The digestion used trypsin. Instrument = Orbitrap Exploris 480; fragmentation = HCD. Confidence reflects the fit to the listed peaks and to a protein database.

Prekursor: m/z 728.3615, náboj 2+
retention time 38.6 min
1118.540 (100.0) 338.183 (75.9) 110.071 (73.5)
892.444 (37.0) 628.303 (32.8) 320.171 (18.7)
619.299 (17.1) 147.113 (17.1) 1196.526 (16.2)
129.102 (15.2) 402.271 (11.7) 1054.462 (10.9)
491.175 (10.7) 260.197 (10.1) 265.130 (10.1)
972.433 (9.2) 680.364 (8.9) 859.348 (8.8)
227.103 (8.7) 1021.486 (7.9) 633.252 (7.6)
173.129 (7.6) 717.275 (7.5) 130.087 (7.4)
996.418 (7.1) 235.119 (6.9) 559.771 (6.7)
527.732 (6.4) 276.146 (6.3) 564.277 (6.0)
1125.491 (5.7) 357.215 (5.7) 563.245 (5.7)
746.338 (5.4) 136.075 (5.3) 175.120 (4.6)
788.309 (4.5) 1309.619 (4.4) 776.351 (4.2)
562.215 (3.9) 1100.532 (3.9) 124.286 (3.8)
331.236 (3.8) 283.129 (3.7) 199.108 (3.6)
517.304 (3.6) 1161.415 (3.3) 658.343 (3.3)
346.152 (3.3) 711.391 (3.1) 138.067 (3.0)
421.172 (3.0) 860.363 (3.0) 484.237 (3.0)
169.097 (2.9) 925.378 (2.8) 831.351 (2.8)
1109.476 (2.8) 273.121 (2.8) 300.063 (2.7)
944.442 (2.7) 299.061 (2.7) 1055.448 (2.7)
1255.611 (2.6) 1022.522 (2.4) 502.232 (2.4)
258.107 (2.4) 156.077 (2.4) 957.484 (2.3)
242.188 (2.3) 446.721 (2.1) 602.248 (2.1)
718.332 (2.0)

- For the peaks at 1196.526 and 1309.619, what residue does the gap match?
  Subtraction gives 113.093, which matches the residue mass of leucine or isoleucine (L/I) (113.084).

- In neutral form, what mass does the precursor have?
  1454.708 Da, which is the difference m/z − 1.00728 multiplied by 2.

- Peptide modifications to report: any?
  None.

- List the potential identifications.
  - TVHPEPDYDAALK (0.99)

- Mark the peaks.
  147.113 (y1); 260.197 (y2); 331.236 (y3); 402.271 (y4); 517.304 (y5); 680.364 (y6); 892.444 (y8); 446.721 (y8 2+); 1021.486 (y9); 1118.540 (y10); 559.771 (y10 2+); 1255.611 (y11); 628.303 (y11 2+); 338.183 (b3); 564.277 (b5); 776.351 (b7); 1054.462 (b9); 527.732 (b9 2+); 1125.491 (b10); 563.245 (b10 2+); 1196.526 (b11); 1309.619 (b12); 129.102 (y1-H2O); 130.087 (y1-NH3); 242.188 (y2-H2O); 502.232 (y9-H2O 2+); 1100.532 (y10-H2O); 619.299 (y11-H2O 2+); 320.171 (b3-H2O); 173.129 (a2); 199.108 (int. PE-CO); 227.103 (int. PE); 235.119 (int. HP); 258.107 (int. DAA); 421.172 (int. YDAA); 491.175 (int. PDYD); 562.215 (int. PDYDA); 602.248 (int. PEPDY); 633.252 (int. PDYDAA); 717.275 (int. PEPDYD); 110.071 (Imm-H); 136.075 (Imm-Y)

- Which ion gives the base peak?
  m/z 1118.540 is identified as y10, representing the last 10 residues (PEPDYDAALK), charge 1+.

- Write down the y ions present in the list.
  y1, y2, y3, y4, y5, y6, y8, y9, y10 and y11.

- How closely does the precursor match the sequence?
  Error in ppm: +2.9 (calculated m/z 728.3594).